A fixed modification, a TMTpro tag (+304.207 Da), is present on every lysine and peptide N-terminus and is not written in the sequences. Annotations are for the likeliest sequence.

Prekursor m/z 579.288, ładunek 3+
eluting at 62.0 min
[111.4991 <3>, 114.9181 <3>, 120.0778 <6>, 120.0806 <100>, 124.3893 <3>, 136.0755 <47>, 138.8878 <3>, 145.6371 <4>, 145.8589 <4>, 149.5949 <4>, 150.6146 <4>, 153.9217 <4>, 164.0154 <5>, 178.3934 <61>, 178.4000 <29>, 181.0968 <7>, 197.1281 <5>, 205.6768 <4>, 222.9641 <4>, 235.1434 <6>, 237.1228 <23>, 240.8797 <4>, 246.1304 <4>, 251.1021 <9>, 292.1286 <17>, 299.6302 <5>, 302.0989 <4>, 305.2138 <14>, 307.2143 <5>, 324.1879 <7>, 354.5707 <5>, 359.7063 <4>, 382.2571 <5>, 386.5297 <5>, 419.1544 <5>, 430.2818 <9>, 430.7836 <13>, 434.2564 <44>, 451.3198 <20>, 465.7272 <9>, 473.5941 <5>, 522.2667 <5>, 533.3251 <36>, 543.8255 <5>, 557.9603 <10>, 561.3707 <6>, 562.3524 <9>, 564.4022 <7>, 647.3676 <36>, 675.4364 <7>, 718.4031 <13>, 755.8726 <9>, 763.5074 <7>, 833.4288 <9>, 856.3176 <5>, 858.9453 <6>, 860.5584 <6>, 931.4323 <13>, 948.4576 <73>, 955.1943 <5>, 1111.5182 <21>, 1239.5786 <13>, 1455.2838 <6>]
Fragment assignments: 120.0806 F immonium; 136.0755 Y immonium; 237.1228 y2; 292.1286 internal YQ; 302.0989 internal ADD; 305.2138 cleaved tag; 434.2564 b1; 533.3251 b2; 647.3676 b3; 718.4031 b4; 833.4288 b5; 931.4323 b6-17; 948.4576 b6; 1111.5182 b7; 1239.5786 b8
Sequences that fit:
  EVNADDYQIFFA | very strong, 99%
Modified residues: only the fixed ones
Elemental formula: C74[13C]7H115N15[15N]2O25
Calculated mass: 1734.8426 Da
Cleavages seen: 9 of 11
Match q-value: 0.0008

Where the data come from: The origin of the sample is Saccharomyces cerevisiae. Cells harvested by centrifugation, rinsed with 20% TCA, digested, TMT-labelled and multiplexed; proteome and phosphopeptide-enriched fractions analysed on Orbitrap Fusion Lumos and Orbitrap Eclipse. Sample details: strain: W303; material: cells; genotype: wild type; medium: YEPD (yeast extract, peptone, glucose); method: TMT isobaric labelling. enzyme=trypsin. Fragmentation was done with HCD.